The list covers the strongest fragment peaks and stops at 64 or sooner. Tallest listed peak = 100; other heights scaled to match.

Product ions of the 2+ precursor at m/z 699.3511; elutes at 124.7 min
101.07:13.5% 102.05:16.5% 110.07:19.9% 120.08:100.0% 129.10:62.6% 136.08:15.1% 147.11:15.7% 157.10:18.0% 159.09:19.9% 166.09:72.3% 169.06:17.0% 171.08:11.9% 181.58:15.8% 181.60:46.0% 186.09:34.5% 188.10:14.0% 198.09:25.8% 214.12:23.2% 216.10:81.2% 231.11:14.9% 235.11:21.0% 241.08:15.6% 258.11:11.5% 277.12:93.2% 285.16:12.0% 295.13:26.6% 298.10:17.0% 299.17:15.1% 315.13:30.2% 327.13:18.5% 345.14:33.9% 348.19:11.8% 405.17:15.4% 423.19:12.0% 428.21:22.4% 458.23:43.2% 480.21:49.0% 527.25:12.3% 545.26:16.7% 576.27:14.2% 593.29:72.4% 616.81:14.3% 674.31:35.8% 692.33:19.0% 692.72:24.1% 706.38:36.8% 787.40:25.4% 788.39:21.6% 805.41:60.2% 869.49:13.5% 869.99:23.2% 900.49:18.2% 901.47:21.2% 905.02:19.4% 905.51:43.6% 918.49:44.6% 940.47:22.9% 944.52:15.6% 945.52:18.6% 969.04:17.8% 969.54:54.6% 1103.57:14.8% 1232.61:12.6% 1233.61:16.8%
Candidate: NTEISFILGQEF
Match confidence: 0.99
Not ruled out: n/a
Formula: C64H96N14O21; Calculated monoisotopic mass: 1396.6874 Da; Bonds covered: 10 of 11; Protein match: Fatty acid-binding protein, adipocyte (FABP4, P15090); Residues: 60-71; Neutral mass: 1396.688 Da; Peptide ends: one end was not made by the enzyme
Fragment annotation: 101.07 = immonium Q; 102.05 = immonium E; 120.08 = immonium F; 166.09 = y1; 186.09 = internal GQ; 188.10 = a2; 198.09 = b2-H2O; 216.10 = b2; 235.11 = internal SF; 258.11 = internal QE; 277.12 = y2-H2O; 295.13 = y2; 299.17 = internal LGQ; 315.13 = internal GQE; 327.13 = b3-H2O; 345.14 = b3; 348.19 = internal ISF; 405.17 = y3-H2O; 423.19 = y3; 428.21 = internal LGQE; 458.23 = b4; 480.21 = y4; 527.25 = b5-H2O; 545.26 = b5; 576.27 = y5-NH3; 593.29 = y5; 674.31 = b6-H2O; 692.33 = b6; 706.38 = y6; 787.40 = b7-H2O; 788.39 = b7-NH3; 805.41 = b7; 900.49 = b8-H2O; 901.47 = b8-NH3; 918.49 = b8; 940.47 = y8; 1103.57 = b10; 1232.61 = b11; 1233.61 = b11 13C

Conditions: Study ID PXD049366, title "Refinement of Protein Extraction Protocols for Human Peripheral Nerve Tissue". The material is from Homo sapiens. Sample details: material: sural nerve tissue, fresh frozen; extract: RIPA buffer then 8 M urea, Bullet Blender; dose: 10000 µg tissue. The protein sample was treated with trypsin for digestion. Fragmentation by HCD; spectra measured on Orbitrap Eclipse.